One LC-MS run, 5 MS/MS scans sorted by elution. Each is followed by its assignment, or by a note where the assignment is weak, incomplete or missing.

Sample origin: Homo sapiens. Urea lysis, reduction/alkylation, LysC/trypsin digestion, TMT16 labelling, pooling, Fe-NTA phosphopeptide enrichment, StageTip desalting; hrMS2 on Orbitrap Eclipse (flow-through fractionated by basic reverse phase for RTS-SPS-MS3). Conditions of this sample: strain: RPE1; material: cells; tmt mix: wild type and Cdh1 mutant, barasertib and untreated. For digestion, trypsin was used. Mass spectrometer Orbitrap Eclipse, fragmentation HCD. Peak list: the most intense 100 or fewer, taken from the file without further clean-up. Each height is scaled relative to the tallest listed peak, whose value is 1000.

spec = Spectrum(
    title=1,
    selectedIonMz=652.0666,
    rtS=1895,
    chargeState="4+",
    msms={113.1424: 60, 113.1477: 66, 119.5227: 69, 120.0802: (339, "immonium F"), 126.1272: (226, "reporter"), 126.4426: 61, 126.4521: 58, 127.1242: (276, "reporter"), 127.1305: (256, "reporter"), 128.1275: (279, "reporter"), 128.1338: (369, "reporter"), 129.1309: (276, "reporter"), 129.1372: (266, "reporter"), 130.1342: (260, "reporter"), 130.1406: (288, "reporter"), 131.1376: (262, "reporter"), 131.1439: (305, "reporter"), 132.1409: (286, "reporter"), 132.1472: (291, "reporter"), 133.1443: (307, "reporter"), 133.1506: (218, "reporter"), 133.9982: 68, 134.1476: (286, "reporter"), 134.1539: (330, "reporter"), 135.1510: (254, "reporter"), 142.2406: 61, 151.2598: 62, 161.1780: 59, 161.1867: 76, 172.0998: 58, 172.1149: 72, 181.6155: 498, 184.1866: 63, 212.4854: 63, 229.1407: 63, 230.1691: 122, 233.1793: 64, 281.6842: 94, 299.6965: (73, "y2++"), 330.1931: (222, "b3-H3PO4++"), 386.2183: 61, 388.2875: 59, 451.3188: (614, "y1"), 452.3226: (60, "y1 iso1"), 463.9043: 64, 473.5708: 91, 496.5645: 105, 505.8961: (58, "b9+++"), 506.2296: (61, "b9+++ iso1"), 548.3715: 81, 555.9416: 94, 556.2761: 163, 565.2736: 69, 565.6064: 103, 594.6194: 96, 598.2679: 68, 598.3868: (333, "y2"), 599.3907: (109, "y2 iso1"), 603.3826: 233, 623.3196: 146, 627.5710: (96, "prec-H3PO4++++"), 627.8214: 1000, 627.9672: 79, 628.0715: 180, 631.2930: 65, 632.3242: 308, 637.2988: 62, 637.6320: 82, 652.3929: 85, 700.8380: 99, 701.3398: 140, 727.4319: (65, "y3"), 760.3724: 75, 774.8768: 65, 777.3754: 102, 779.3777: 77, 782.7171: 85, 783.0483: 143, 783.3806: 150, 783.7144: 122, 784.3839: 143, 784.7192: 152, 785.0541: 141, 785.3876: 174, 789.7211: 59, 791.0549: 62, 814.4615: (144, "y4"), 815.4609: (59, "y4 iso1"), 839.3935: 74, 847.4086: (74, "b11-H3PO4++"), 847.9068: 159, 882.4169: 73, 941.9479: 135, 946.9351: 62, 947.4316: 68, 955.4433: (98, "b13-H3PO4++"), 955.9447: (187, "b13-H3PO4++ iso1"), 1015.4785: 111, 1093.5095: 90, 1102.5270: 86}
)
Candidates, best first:
* (tmtpro)-RES(ph)QSEREEFESEFK(tmtpro): very likely, 95%
Calculated mass: 2604.2354 Da; Explained intensity: 50%; Species: Homo sapiens

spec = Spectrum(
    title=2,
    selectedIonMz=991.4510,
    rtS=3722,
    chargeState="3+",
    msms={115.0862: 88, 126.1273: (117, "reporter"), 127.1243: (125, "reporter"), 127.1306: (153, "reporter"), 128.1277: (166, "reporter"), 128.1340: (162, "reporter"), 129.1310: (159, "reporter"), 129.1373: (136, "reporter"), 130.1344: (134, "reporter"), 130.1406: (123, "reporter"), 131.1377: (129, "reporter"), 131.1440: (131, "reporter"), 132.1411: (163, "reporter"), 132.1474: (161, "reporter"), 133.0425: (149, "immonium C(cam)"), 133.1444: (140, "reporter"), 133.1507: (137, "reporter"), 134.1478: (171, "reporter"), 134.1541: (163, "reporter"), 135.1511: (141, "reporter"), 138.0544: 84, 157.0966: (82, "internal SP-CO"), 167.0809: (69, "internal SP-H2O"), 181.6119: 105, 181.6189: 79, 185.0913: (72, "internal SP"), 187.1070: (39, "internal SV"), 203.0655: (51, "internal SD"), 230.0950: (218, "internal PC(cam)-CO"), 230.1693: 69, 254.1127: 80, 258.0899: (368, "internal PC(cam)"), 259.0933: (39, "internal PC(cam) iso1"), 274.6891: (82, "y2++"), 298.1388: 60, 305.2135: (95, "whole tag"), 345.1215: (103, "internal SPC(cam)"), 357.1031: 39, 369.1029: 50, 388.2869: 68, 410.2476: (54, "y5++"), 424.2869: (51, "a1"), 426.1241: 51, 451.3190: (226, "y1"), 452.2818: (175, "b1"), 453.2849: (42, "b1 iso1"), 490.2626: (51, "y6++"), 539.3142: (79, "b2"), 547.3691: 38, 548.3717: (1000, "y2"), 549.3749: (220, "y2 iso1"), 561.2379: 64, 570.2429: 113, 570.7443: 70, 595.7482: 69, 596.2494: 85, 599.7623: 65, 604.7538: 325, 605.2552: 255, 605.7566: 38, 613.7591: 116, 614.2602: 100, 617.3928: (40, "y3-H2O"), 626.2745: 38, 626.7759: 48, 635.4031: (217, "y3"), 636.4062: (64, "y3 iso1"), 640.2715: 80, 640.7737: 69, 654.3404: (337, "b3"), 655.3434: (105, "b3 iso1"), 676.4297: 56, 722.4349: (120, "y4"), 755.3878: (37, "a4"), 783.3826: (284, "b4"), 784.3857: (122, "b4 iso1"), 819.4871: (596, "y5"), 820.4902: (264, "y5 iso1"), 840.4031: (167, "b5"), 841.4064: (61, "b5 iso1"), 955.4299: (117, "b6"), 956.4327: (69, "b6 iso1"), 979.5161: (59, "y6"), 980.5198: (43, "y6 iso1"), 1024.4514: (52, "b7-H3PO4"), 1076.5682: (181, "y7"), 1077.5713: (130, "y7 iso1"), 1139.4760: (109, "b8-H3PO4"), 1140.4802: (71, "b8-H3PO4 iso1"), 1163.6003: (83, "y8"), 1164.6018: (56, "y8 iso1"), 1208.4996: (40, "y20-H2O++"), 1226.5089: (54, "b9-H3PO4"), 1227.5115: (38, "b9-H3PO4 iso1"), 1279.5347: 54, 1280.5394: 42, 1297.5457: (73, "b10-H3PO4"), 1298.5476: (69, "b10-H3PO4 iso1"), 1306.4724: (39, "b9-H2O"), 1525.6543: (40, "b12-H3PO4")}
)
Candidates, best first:
* (tmtpro)-FSDEGDS(ph)DSALDSVSPC(cam)PSSPK(tmtpro): near certain, 99%
Calculated mass: 2971.3291 Da; Explained intensity: 79%; Species: Homo sapiens

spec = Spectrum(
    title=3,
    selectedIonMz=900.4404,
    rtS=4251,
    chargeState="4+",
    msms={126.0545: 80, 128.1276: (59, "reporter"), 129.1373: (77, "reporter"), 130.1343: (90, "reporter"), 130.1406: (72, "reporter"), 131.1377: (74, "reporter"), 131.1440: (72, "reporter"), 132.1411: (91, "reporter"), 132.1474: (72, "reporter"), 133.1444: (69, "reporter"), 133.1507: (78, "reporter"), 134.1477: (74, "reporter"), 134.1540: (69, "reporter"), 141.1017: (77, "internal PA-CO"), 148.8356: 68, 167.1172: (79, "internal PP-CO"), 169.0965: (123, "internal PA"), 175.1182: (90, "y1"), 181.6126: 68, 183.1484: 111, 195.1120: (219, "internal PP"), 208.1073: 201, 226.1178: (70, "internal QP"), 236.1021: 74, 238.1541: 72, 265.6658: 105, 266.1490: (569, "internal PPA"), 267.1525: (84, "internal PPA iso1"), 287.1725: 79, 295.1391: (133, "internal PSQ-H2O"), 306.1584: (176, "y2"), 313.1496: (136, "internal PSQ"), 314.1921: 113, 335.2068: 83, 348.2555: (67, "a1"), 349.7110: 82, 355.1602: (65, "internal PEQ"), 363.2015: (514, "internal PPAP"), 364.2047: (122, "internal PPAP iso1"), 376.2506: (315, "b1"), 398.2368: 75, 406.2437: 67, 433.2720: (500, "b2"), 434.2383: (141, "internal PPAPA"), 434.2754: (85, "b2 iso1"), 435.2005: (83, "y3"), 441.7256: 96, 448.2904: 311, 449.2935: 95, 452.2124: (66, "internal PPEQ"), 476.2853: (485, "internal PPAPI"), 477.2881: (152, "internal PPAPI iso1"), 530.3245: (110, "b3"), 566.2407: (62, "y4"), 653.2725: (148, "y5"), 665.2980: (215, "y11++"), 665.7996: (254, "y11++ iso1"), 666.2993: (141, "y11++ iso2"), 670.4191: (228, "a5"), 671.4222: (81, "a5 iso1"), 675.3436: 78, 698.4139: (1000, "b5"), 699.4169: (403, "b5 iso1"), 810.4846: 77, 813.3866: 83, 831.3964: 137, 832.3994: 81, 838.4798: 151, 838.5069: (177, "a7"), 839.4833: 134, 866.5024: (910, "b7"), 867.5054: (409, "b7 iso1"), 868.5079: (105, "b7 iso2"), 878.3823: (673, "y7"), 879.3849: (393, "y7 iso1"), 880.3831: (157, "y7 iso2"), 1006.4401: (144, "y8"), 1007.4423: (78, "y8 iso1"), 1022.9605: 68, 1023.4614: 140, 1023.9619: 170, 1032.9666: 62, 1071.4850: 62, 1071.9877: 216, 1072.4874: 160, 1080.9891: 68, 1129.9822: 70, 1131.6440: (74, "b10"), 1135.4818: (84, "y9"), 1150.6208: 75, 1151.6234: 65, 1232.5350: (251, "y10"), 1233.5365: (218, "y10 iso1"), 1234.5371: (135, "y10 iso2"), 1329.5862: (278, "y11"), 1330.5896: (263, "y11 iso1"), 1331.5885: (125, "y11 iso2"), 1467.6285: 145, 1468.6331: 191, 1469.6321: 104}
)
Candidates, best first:
* (tmtpro)-AGPPAPAPPAPIPPPAPSQSS(ph)PPEQPQSMEMR: likely, 65%
* (tmtpro)-AGPPAPAPPAPIPPPAPSQS(ph)SPPEQPQSMEMR: long shot, 15%
* (tmtpro)-AGPPAPAPPAPIPPPAPS(ph)QSSPPEQPQSMEMR: long shot, 15%
Species: Homo sapiens

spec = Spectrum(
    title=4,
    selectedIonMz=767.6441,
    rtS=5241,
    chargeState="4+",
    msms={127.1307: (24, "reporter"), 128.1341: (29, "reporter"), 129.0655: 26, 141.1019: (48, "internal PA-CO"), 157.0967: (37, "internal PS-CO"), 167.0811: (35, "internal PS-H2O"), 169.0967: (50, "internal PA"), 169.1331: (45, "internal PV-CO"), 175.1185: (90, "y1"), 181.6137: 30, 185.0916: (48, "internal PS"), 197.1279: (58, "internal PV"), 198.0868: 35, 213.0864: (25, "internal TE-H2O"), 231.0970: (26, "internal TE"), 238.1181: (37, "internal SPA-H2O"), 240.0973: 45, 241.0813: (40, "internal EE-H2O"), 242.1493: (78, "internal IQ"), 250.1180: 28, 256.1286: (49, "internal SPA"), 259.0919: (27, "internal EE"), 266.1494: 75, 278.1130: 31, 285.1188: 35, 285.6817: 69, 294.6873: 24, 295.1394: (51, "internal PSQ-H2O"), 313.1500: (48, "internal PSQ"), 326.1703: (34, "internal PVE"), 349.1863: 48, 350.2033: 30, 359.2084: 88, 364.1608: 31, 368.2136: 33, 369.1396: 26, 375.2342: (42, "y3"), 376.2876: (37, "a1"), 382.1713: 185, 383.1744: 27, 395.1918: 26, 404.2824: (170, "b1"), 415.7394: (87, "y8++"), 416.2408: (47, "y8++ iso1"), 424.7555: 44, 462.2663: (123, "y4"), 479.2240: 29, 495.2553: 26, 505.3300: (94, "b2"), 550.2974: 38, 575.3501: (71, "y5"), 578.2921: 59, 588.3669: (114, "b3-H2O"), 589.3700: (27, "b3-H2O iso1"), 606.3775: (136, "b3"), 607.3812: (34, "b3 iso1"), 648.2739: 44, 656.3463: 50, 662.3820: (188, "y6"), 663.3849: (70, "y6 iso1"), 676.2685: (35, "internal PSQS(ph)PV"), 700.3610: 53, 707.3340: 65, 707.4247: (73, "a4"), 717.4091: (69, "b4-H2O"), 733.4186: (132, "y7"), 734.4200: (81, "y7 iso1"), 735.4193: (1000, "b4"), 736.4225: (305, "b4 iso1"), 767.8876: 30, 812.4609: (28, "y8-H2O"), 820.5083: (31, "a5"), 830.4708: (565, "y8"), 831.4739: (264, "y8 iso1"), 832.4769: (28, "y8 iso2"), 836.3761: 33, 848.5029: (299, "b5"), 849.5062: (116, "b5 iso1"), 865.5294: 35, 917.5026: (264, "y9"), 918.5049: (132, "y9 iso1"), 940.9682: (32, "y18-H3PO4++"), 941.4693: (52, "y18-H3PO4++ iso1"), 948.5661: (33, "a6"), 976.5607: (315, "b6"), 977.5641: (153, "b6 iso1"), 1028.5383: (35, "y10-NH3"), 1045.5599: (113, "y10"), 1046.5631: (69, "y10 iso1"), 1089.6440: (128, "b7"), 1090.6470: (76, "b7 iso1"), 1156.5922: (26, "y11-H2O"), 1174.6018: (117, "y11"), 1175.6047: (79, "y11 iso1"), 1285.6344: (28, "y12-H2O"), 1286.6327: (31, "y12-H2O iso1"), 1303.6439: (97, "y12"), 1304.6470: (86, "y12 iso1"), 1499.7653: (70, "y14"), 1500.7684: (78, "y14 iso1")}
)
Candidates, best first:
* (tmtpro)-VTTEIQLPSQS(ph)PVEEQSPASLSSLR: likely, 80%
* (tmtpro)-VTTEIQLPS(ph)QSPVEEQSPASLSSLR: long shot, 15%
Species: Homo sapiens

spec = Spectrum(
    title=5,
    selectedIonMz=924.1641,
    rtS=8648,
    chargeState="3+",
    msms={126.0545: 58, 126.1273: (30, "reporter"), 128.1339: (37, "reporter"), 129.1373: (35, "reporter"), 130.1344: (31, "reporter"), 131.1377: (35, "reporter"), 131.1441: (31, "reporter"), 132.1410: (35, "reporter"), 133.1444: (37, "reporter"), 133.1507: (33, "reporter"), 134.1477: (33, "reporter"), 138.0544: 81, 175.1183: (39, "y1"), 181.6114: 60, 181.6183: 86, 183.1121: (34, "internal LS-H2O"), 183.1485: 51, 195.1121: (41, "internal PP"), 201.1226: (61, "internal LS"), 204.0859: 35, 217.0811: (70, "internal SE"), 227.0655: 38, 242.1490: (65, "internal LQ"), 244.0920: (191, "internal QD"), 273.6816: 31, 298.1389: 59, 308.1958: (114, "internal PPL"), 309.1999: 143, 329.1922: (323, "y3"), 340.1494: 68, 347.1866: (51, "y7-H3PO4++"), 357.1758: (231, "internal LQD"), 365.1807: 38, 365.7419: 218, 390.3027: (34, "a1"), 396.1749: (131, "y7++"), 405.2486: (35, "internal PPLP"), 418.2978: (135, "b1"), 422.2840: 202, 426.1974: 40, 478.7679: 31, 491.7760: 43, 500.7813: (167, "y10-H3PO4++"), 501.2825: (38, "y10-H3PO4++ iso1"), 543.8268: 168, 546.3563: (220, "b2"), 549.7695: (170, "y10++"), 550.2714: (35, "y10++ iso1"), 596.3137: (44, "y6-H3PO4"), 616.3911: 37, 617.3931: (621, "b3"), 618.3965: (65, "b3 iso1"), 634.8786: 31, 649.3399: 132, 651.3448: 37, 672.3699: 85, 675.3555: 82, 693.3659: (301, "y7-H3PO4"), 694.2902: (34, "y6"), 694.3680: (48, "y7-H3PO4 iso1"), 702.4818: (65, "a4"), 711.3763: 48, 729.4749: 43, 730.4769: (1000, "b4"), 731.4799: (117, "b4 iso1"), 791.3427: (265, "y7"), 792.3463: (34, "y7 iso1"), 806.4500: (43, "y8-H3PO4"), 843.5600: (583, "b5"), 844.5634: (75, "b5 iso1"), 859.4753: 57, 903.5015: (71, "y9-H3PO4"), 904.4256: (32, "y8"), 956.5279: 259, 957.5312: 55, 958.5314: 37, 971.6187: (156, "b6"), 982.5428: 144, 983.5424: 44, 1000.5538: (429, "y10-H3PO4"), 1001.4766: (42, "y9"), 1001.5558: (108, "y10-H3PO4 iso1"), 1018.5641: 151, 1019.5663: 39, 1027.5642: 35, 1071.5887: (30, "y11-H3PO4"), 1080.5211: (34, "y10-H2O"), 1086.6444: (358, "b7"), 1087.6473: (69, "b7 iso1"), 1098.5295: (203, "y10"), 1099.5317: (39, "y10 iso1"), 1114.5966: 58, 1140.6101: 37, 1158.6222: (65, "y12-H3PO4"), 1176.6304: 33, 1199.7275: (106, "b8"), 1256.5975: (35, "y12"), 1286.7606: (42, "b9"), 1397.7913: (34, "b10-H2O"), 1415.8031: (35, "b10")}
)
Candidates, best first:
* (tmtpro)-LQALLQDLSEVSAPPLPPTS(ph)PGR: very likely, 95%
Calculated mass: 2769.4639 Da; Explained intensity: 73%; Species: Homo sapiens